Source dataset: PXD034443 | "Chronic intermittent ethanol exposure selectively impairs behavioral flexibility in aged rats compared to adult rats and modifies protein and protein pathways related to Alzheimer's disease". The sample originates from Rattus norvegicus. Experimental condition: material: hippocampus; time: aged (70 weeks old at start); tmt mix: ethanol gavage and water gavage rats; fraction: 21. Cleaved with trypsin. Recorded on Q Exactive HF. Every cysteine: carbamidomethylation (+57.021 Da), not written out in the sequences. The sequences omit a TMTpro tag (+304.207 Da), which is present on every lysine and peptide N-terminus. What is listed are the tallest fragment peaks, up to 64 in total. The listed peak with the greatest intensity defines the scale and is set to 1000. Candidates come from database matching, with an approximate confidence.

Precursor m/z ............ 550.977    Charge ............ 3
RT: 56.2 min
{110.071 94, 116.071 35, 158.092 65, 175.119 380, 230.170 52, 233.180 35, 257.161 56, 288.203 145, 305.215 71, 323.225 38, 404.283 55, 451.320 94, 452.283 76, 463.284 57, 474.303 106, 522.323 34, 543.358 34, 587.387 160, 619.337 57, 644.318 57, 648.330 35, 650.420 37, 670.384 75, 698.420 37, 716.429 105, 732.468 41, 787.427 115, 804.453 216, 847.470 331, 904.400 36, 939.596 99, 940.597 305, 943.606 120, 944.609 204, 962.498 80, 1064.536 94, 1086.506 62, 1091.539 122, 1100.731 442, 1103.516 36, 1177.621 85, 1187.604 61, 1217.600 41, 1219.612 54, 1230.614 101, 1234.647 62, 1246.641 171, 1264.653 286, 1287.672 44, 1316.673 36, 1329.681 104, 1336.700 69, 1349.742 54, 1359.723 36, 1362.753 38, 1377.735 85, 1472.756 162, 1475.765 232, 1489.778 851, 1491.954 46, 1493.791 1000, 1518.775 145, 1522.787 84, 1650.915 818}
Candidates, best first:
  VREDMELSLVR - 99%
Chemical formula: C64[13C]7H124N18[15N]2O22S
Theoretical neutral mass: 1649.9095 Da
Cleavages seen: 10 of 10
From protein: Arf-GAP with coiled-coil, ANK repeat and PH domain-containing protein (Acap3, A0A8I6A5L6)
Protein positions: 128-138
Organism: Rattus norvegicus
Order not shown by the fragments: none
Ions assigned: 175.12 = y1 +R | 474.30 = y4 +SLV | 587.39 = y5 +L | 716.43 = y6 +E | 847.47 = y7 +M | 962.50 = y8 +D | 1091.54 = y9 +E | 404.28 = b1 +V | 804.45 = b4 +RED | 1064.54 = b6 +ME | 1177.62 = b7 +L | 1264.65 = b8 +S | 1377.74 = b9 +L | 158.09 = y1-NH3 | 257.16 = y2-NH3 | 698.42 = y6-H2O | 1230.61 = y10-NH3 | 543.36 = b2-NH3 | 787.43 = b4-NH3 | 1246.64 = b8-H2O | 1359.72 = b9-H2O | 1349.74 = a9 | 1650.92 = precursor | 305.22 = whole tag